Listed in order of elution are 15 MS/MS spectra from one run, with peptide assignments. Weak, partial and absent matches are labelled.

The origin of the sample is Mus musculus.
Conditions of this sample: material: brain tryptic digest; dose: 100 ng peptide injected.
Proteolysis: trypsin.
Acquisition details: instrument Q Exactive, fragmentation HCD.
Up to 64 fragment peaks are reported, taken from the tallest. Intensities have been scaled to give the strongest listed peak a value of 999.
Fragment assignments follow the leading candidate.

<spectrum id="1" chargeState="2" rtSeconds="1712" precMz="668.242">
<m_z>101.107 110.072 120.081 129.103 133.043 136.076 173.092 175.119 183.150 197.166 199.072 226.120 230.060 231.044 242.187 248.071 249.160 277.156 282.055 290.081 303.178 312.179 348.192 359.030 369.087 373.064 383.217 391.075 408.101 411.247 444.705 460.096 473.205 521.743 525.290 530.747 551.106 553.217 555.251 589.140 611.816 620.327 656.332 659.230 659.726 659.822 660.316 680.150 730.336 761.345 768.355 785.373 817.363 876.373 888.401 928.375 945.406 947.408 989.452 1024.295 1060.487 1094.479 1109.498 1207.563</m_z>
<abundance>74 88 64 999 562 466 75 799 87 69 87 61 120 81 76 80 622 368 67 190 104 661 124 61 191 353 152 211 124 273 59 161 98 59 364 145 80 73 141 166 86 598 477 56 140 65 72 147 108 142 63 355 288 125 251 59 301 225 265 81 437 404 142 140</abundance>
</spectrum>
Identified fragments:
ion	m/z
y1+	175.119
y2+	312.179
Imm-C(cam)	133.043
y5+	656.332
y4+	525.290
y6+	785.373
b3-H2O+	373.064
y7+	945.406
y3+	411.247
b3+	391.075
b5+	680.150
precursor-NH3++	659.726
int SC[Carbamidomethyl]C[Carbamidomethyl]	408.101
y7++	473.205
Imm-H	110.072
b2+	231.044
b8+	1024.295
b4+	551.106
y8++	553.217
y6-NH3+	768.355
y7-NH3+	928.375
precursor-H2O++	659.230
Rank 1: C[Pyro-carbamidomethyl]SC[Carbamidomethyl]C[Carbamidomethyl]EMNVHR (0.75)
Neutral mass: 1334.469 Da

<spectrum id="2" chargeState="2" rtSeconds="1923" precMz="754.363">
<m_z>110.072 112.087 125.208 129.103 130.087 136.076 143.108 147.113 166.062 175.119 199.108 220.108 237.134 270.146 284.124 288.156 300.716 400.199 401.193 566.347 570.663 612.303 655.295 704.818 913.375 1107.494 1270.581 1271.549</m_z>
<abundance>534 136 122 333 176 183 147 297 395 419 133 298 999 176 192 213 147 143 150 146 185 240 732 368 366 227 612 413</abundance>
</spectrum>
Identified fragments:
ion	m/z
b2+	237.134
y10+	1270.581
Imm-H	110.072
y1+	175.119
y9+	1107.494
Imm-Y	136.076
b3+	400.199
Imm-R-NH3	112.087
Rank 1: VHYQDQETSFPR at M+1 (0.65)
Neutral mass: 1506.711 Da (M+1 peak)

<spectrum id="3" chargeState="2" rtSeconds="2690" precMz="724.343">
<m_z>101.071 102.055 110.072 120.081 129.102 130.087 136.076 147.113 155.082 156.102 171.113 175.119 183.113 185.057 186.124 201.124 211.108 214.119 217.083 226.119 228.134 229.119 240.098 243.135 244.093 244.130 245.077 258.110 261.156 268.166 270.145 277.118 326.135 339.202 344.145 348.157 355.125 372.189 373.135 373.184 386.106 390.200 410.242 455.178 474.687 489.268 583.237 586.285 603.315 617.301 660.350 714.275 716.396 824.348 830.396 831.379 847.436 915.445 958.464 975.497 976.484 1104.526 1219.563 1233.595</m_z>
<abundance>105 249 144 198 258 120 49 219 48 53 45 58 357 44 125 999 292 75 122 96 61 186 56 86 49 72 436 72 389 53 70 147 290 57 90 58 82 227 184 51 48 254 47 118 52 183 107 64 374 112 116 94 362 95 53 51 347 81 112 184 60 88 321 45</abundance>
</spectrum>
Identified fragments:
ion	m/z
a2+	201.124
int DE	245.077
y2+	261.156
y5+	603.315
y6+	716.396
y7+	847.436
y10+	1219.563
b2-H2O+	211.108
b3-H2O+	326.135
y1-H2O+	129.102
y3+	390.200
a1+	102.055
y3-H2O+	372.189
y1+	147.113
b2+	229.119
int DEQ	373.135
y8+	975.497
y4+	489.268
int NV-CO	186.124
int DE-CO	217.083
y1-NH3+	130.087
b4-H2O+	455.178
y8-NH3+	958.464
b5-H2O+	583.237
Imm-Q	101.071
b6-H2O+	714.275
b3+	344.145
int DEQ-H2O	355.125
int NV	214.119
int EQ	258.110
y2-NH3+	244.130
y5-NH3+	586.285
int LN	228.134
int EQ-H2O	240.098
int Q[Deamidated]N	244.093
Rank 1: EVDEQMLNVQ[Deamidated]NK (0.95)
Mods: deamidation on Q10
Formula: C59H98N16O24S
Intensity explained: 75%
Neutral mass: 1446.671 Da
Residues whose order the peaks leave open: E1-V2

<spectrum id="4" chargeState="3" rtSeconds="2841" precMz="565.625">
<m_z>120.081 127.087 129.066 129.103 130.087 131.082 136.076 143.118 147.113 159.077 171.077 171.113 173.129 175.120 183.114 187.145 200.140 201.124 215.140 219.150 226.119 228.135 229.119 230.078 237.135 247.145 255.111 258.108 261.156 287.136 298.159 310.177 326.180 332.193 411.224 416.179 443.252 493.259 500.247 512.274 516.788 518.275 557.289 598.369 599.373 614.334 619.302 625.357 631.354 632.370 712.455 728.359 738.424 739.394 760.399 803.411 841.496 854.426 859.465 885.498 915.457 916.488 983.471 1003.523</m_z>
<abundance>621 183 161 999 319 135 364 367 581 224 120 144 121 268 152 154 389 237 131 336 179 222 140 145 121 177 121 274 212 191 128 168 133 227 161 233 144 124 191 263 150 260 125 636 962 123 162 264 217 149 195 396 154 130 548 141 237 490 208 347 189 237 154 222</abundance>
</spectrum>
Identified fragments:
ion	m/z
y1-H2O+	129.103
y1+	147.113
y7+	854.426
b6+	728.359
Imm-Y	136.076
y1-NH3+	130.087
y5+	625.357
y4+	512.274
b4+	500.247
b2-NH3+	226.119
y2+	310.177
y3+	411.224
y6+	739.394
Rank 1: NKQELDIN[Deamidated]NITTYK (0.90); alternatively NKQELDINN[Deamidated]ITTYK (0.10)
Localization is not certain.
Mods: deamidation on N8
Formula: C73H119N19O27
Intensity explained: 28%
Neutral mass: 1693.853 Da
Residues whose order the peaks leave open: N1-E4, L5-D6

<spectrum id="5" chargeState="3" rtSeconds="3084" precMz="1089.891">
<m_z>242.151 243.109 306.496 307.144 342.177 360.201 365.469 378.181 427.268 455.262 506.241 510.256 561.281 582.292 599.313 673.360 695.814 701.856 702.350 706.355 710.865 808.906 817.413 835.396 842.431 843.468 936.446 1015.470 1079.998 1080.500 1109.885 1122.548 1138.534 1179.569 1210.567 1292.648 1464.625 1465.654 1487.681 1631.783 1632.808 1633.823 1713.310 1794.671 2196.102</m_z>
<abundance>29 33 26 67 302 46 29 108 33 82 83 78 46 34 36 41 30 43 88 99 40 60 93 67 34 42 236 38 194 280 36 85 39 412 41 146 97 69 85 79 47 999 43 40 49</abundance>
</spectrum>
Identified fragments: none
Rank 1: no reliable match
Neutral mass: 3266.651 Da

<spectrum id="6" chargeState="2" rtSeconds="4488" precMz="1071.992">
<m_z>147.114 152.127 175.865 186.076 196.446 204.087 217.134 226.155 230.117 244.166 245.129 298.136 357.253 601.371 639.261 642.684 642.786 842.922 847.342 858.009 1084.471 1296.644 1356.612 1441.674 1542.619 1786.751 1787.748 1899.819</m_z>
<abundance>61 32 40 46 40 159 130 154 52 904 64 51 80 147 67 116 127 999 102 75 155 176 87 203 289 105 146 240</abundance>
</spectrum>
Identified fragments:
ion	m/z
y16++	842.922
y2+	244.166
b15+	1542.619
b18+	1899.819
y12+	1296.644
y2-H2O+	226.155
y5+	601.371
b17+ 13C	1787.748
int PF-CO	217.134
b17+	1786.751
b8+	847.342
y3+	357.253
int PF	245.129
y1+	147.114
Rank 1: C[Pyro-carbamidomethyl]LSDPGPHPEPGEGEPFIPK (0.35)
Neutral mass: 2141.969 Da

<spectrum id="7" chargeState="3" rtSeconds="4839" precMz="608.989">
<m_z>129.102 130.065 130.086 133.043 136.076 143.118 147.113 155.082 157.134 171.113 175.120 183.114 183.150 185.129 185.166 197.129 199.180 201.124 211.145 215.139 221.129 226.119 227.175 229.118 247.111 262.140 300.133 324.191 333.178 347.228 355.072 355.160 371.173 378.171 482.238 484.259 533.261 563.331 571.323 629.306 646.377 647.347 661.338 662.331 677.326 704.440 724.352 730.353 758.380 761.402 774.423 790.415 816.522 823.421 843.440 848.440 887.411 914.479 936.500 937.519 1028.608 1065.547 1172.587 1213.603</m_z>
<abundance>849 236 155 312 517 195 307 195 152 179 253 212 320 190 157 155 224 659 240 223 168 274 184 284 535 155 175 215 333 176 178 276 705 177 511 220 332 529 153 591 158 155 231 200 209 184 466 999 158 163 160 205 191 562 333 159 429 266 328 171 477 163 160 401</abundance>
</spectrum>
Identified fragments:
ion	m/z
y6+	730.353
b3+	371.173
y5+	629.306
Imm-Y	136.076
y4+	482.238
y10+	1213.603
y7+	843.440
a1+	133.043
y8+	914.479
y1+	175.120
b4+	484.259
Rank 1: C[Carbamidomethyl]PLLKPW[Oxidation]ALTFSYGR (0.70); alternatively C[Carbamidomethyl]PLLKP[Oxidation]WALTFSYGR (0.05)
Localization is not certain.
Neutral mass: 1823.945 Da

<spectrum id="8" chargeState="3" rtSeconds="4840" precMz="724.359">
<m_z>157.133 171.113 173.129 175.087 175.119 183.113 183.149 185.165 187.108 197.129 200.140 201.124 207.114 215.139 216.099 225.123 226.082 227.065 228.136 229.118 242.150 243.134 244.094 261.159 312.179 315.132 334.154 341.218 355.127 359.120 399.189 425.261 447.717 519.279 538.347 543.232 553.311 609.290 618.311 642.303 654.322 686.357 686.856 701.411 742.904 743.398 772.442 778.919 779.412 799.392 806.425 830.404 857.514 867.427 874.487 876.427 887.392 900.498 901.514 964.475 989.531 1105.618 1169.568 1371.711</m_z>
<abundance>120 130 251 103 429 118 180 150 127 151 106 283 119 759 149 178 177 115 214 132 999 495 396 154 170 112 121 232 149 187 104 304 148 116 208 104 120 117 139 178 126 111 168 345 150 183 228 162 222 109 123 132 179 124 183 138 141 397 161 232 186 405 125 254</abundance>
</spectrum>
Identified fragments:
ion	m/z
a2+	215.139
b2+	243.134
y1+	175.119
y7+	900.498
y5+	701.411
y3+	425.261
y11+	1371.711
y16++	964.475
y6+	772.442
y4+	538.347
int DQD	359.120
y12++ 13C	743.398
b2-H2O+	225.123
y2+	312.179
y11++ 13C	686.856
y4-NH3++	261.159
y12++	742.904
int NEA	315.132
y11++	686.357
b7+	799.392
Rank 1: LEENEAIDQDLQAYILHR at M+1 (0.80); alternatively LEEN[Deamidated]EAIDQDLQAYILHR (0.05)
Neutral mass: 2170.055 Da (M+1 peak)

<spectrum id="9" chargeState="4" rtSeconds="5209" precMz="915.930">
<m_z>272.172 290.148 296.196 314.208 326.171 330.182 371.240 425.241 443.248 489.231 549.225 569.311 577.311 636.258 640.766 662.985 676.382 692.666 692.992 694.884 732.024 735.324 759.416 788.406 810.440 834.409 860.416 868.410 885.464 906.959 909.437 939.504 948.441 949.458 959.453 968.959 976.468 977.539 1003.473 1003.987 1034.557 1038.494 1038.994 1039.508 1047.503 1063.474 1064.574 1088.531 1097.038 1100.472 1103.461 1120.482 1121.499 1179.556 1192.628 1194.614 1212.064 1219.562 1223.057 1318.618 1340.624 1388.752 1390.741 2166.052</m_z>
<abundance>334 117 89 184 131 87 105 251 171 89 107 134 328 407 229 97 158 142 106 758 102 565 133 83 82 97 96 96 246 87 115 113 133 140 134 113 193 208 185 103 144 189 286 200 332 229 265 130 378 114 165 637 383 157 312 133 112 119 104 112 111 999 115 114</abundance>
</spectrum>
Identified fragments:
ion	m/z
y11+	1120.482
y7+	735.324
y6+	636.258
b21++	1097.038
b20++	1047.503
b20-NH3++	1038.994
y10+	1063.474
b20-H2O++	1038.494
b19-NH3++	1003.473
y11-NH3+	1103.461
b9+	949.458
b18-H2O++	959.453
y9+	948.441
b21-NH3++	1088.531
y12+	1219.562
y2+	290.148
b17-NH3++	909.437
b23-H2O++	1212.064
y5+	549.225
y8+	834.409
b16++	868.410
Rank 1: DPSIHSVNVFQGHTDTVTSAVFTVGDNVVSGSDDR at M+1 (0.85)
Mods: none
Formula: C155H239N45O58
Intensity explained: 36%
Neutral mass: 3659.691 Da (M+1 peak)
Residues whose order the peaks leave open: D1-V9, F10-T16, V17-A20, F22-T23, G31-D33, D34-R35

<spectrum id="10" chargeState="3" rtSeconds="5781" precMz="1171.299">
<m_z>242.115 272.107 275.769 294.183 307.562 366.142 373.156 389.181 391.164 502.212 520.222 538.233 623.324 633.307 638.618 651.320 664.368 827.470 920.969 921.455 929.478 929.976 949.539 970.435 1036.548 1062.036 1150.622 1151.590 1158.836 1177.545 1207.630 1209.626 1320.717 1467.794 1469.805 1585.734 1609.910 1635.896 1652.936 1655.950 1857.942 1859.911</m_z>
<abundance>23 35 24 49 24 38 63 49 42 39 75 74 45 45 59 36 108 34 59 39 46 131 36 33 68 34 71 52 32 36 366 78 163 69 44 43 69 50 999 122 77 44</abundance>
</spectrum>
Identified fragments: none
Rank 1: no confident match
Neutral mass: 3510.875 Da

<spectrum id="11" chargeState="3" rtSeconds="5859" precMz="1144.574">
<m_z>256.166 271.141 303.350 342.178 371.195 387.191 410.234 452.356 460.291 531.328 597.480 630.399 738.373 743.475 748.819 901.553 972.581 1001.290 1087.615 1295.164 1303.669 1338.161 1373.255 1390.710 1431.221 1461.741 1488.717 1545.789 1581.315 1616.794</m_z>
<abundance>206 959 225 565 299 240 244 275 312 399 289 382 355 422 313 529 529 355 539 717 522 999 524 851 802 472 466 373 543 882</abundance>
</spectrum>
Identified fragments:
ion	m/z
y26++	1338.161
b3+	271.141
y14+	1390.710
y28++	1431.221
b4+	342.178
y11+	1087.615
y10+	972.581
y9+	901.553
y13+	1303.669
y15+	1461.741
y29++	1488.717
y7+	743.475
y5+	531.328
y6+	630.399
b8-H2O+	738.373
y4+	460.291
int LEQ	371.195
int ALDS	387.191
int AAL	256.166
Rank 1: AQAALDSVSGLEQGHTQYLASSEDASALVAALTR at M+1 (0.85)
Mods: none
Formula: C145H236N42O54
Intensity explained: 68%
Neutral mass: 3430.700 Da (M+1 peak)
Residues whose order the peaks leave open: A1-A3, S7-V8, S9-L19, S22-E23, S26-A27, A31-R34

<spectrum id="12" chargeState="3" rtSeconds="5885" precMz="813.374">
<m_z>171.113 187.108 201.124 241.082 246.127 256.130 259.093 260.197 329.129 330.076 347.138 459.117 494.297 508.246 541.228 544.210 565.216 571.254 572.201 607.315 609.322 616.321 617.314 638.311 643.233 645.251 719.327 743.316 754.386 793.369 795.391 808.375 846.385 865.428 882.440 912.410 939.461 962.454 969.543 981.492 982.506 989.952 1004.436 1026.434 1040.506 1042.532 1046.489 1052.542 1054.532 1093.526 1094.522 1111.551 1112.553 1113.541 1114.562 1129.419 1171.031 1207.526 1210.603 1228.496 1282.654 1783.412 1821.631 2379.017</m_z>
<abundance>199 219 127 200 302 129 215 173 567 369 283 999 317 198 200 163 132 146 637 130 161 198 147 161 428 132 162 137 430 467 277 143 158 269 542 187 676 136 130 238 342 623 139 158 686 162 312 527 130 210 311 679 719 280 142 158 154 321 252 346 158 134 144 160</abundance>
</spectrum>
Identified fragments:
ion	m/z
y10+ 13C	1112.553
y9+	1040.506
y10+	1111.551
y8+	939.461
y19++	989.952
b3-H2O+	329.129
y7+	882.440
b12+	1228.496
y4+	494.297
y20++	1046.489
y10-NH3+	1094.522
b3+	347.138
y6+	795.391
y11+	1210.603
b2+	187.108
y10-H2O+	1093.526
b6+	616.321
y2+	260.197
y5+	609.322
b10+	1026.434
Rank 1: VSC[Carbamidomethyl]LGVTDDGMAVATGSWDSFLK, carrying a sodium ion in place of a proton (+21.982 Da) at an undetermined site (0.90)
Neutral mass: 2437.100 Da

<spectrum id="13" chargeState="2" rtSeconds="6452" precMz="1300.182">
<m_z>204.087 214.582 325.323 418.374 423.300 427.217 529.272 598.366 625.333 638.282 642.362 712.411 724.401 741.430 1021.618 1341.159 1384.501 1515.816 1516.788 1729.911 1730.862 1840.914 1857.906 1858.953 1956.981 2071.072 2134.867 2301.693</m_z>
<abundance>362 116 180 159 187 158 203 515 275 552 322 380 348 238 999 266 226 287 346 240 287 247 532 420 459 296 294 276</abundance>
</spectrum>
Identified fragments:
ion	m/z
y9+	1021.618
y5+	598.366
y6+	712.411
b7-NH3+	724.401
b6+	642.362
y18+	2071.072
b6-NH3+	625.333
y16-H2O+	1840.914
b7+	741.430
b5+	529.272
int PLLV	423.300
Rank 1: FGNPLLVQ[Deamidated]DVESYDPVLNPVLNR (0.25); alternatively FGNPLLVQDVESYDPVLNPVLNR at M+1 (0.05)
Neutral mass: 2598.349 Da

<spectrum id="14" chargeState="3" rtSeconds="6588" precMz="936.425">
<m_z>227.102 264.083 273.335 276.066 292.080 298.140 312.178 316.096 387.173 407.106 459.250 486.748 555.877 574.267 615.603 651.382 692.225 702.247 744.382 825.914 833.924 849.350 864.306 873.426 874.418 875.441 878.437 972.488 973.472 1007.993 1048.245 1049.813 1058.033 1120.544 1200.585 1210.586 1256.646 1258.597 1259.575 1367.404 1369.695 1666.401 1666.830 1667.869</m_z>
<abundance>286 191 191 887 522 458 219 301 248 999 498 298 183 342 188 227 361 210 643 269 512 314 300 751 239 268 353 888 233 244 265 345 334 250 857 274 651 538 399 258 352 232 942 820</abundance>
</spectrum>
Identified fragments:
ion	m/z
b3+	407.106
y15+	1666.830
y8+	972.488
int C[Carbamidomethyl]D	276.066
y22++	1200.585
y7+	873.426
y11+	1256.646
y6+	744.382
b2+	292.080
y15++	833.924
y3+	459.250
int PEA	298.140
b6+	692.225
y12+	1369.695
y4+	574.267
y19++	1058.033
b8+	864.306
y8++	486.748
int EP	227.102
int PGMT	387.173
y2+	312.178
a2+	264.083
Rank 1: MC[Carbamidomethyl]DPGMTAFEPEALGNLVEGLDFHR at M+1 (0.85)
Mods: carbamidomethylation on C2
Formula: C121H184N32O39S3
Intensity explained: 64%
Neutral mass: 2806.253 Da (M+1 peak)
Residues whose order the peaks leave open: M1-C2, P4-M6, T7-A8, F9-E10, P11-A13, G15-L17, G20-L21, H24-R25

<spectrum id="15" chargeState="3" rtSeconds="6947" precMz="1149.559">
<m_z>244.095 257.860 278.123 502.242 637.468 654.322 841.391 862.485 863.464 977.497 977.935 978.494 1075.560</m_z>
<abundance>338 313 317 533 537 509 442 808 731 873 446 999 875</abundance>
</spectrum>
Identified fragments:
ion	m/z
b8+	978.494
b9+	1075.560
y8+	977.497
y7+	862.485
b7+	863.464
Rank 1: IKQHLENDPGSNEDADIPKGYM[Oxidation]DLMPFINK at M+1 (0.30); alternatively IKQHLENDP[Oxidation]GSNEDADIPKGYMDLMPFINK at M+1 (0.20); alternatively IKQHLENDPGSN[Deamidated]EDADIPKGYM[Oxidation]DLMPFINK (0.05)
Neutral mass: 3445.655 Da (M+1 peak)